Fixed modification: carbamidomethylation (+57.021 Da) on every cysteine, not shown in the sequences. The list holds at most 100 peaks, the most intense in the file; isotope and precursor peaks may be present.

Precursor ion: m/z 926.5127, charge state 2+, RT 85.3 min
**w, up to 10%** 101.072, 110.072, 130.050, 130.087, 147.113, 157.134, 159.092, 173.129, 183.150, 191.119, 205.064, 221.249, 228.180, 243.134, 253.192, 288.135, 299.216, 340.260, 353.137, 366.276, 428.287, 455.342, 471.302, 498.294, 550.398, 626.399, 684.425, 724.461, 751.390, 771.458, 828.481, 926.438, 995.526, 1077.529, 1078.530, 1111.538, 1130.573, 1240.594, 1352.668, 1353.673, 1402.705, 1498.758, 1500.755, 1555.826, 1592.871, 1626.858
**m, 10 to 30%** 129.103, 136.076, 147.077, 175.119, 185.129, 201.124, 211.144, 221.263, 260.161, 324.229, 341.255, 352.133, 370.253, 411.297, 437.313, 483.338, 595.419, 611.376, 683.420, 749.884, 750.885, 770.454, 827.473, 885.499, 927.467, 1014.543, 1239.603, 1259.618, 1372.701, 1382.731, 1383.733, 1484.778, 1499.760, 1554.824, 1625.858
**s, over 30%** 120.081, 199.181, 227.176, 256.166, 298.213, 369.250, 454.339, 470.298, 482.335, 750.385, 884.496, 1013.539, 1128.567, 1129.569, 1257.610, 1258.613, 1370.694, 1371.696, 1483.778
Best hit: LLAALLEDEGGSGRPLLQ
Reliability: 99%
Mods: none; Chemical formula: C81H138N22O27; Precursor error: +0.4 ppm; Cleavages seen: 15 of 17; From protein: Talin-1 (TLN1, Q9Y490); Species: Homo sapiens; Residues whose order the peaks leave open: P15-L16
Fragment matches: 101.07: immonium Q; 130.05: y1-17; 147.08: y1; 157.13: int(LA-28); 183.15: int(PL-28); 185.13: int(LA); 199.18: a2; 211.14: int(PL); 227.18: b2; 228.18: b2 iso1; 243.13: y2-17; 256.17: int(LAA); 260.16: y2; 298.21: b3; 299.22: b3 iso1; 324.23: int(PLL); 341.26: a4; 369.25: b4; 370.25: b4 iso1; 454.34: a5; 455.34: a5 iso1; 470.30: y4; 471.30: y4 iso1; 482.34: b5; 483.34: b5 iso1; 595.42: b6; 626.40: y5; 683.42: y6; 684.43: y6 iso1; 724.46: b7; 770.45: y7; 771.46: y7 iso1; 827.47: y8; 828.48: y8 iso1; 884.50: y9; 885.50: y9 iso1; 995.53: y10-18; 1013.54: y10; 1014.54: y10 iso1; 1111.54: y11-17; 1128.57: y11; 1129.57: y11 iso1; 1130.57: y11 iso2; 1239.60: y12-18; 1257.61: y12; 1258.61: y12 iso1; 1259.62: y12 iso2; 1370.69: y13; 1371.70: y13 iso1; 1372.70: y13 iso2; 1382.73: b14; 1383.73: b14 iso1; 1483.78: y14; 1484.78: y14 iso1; 1554.82: y15; 1555.83: y15 iso1; 1592.87: b16; 1625.86: y16; 1626.86: y16 iso1

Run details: The sample analysed here came from Homo sapiens. MS/MS fragmentation: HCD.